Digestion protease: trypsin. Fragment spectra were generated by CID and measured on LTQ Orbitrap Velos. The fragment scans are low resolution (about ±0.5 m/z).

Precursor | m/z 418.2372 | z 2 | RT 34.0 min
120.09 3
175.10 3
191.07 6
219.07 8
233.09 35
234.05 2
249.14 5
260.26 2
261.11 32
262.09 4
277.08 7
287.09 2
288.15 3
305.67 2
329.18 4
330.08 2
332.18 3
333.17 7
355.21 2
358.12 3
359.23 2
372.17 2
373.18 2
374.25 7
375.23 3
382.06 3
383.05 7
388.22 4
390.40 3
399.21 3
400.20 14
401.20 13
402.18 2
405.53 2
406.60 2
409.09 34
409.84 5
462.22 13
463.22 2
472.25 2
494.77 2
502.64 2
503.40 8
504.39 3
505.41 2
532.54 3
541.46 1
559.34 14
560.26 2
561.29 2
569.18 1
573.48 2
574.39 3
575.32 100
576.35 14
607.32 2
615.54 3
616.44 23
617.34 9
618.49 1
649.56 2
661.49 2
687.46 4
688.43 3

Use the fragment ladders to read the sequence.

Since the precursor at m/z 418.2372 has charge 2+, its neutral mass is 834.460 Da.

y ions read from the C-terminal end; the starting point is water plus a proton (19.018):
y1 175.10: +156.08 = R
y2 262.09: +86.99 = S
y3 333.17: +71.08 = A
y4 462.22: +129.05 = E
y5 575.32: +113.10 = L/I
Beyond the last y ion, up to the whole peptide (MH+): 260.15 = a gap consistent with E + M, or F + L/I, or L/I + M(+15.99), or P + Y

Start at 1.007 (a proton) and follow the b series from the N-terminus:
b2 261.11: +260.10 = a gap consistent with E + M, or F + L/I, or L/I + M(+15.99), or P + Y
b3 374.25: +113.14 = L/I
b4 503.40: +129.15 = E
b5 574.39: +70.99 = A
Whole peptide (MH+, less water) minus the last b ion: 243.07 = a gap consistent with D + K/Q, or E + N, or G + W, or R + S

These singly charged ions give only part of the sequence: (260.10 Da)LEASR. L = Leu or Ile.

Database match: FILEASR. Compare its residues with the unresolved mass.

- FI: calculated 260.152, observed 260.10
The whole peptide comes to 834.460 Da, against 834.460 measured.

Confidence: 0.98
Peak identities: y1 = 175.10; a2 = 233.09; b2 = 261.11; y2 = 262.09; y3 = 333.17; b3 = 374.25; b3+i = 375.23; precursor-H2O²⁺ = 409.09; y4 = 462.22; y4+i = 463.22; b4 = 503.40; b4+i = 504.39; b5 = 574.39; y5 = 575.32; y5+i = 576.35